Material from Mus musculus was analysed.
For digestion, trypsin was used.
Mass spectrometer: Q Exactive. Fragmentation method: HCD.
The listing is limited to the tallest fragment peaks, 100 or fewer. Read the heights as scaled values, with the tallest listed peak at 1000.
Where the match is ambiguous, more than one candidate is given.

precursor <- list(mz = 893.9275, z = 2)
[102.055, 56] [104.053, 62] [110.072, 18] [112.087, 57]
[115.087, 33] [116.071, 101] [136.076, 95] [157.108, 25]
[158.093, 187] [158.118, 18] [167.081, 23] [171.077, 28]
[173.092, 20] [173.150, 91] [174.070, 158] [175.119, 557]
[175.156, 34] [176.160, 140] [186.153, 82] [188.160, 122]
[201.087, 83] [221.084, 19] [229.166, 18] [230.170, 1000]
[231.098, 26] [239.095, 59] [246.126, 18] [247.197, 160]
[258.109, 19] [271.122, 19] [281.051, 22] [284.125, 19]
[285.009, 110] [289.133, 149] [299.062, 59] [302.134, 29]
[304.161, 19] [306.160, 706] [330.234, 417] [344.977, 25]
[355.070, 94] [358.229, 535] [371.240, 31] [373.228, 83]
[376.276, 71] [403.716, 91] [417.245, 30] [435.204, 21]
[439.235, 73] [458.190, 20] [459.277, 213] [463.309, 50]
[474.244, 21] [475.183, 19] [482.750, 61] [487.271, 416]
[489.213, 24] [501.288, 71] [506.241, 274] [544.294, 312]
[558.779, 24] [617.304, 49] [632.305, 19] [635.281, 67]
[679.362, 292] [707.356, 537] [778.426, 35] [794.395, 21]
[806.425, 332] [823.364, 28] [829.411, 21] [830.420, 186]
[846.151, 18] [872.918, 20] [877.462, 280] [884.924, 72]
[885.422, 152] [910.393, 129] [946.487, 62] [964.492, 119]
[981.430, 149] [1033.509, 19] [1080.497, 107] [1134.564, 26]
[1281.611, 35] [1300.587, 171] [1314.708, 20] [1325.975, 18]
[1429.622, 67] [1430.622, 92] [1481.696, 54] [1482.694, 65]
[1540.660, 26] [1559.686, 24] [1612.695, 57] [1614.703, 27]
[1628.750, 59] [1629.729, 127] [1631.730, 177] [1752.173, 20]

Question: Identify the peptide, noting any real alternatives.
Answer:
1) [+229.1629]-QEGYVASSTEAEMR	very high

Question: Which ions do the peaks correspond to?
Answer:
* 175.12 = y1 +R
* 306.16 = y2 +M
* 435.20 = y3 +E
* 506.24 = y4 +A
* 635.28 = y5 +E
* 823.36 = y7 +ST
* 910.39 = y8 +S
* 981.43 = y9 +A
* 1080.50 = y10 +V
* 1300.59 = y12 +GY
* 1429.62 = y13 +E
* 358.23 = b1 +[+229.1629]-Q
* 487.27 = b2 +E
* 544.29 = b3 +G
* 707.36 = b4 +Y
* 806.43 = b5 +V
* 877.46 = b6 +A
* 964.49 = b7 +S
* 1281.61 = b10 +STE
* 1481.70 = b12 +AE
* 157.11 = y1-H2O
* 158.09 = y1-NH3
* 289.13 = y2-NH3
* 489.21 = y4-NH3
* 946.49 = b7-H2O
* 1033.51 = b8-H2O
* 1134.56 = b9-H2O
* 330.23 = a1
* 459.28 = a2
* 679.36 = a4
* 778.43 = a5
* 884.92 = precursor-H2O 2+
* 885.42 = precursor-NH3 2+
* 173.09 = int. EA-CO
* 201.09 = int. EA
* 231.10 = int. TE
* 284.13 = int. TEA-H2O
* 302.13 = int. TEA
* 102.06 = imm(E)
* 104.05 = imm(M)
* 112.09 = imm(R-NH3)
* 136.08 = imm(Y)
* 230.17 = tag ion
* 1430.62 = y13 13C
* 1482.69 = b12 13C

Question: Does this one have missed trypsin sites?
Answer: Count: 0.

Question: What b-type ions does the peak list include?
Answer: b1, b2, b3, b4, b5, b6, b7, b10 and b12.

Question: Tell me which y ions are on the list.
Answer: y1, y2, y3, y4, y5, y7, y8, y9, y10, y12 and y13.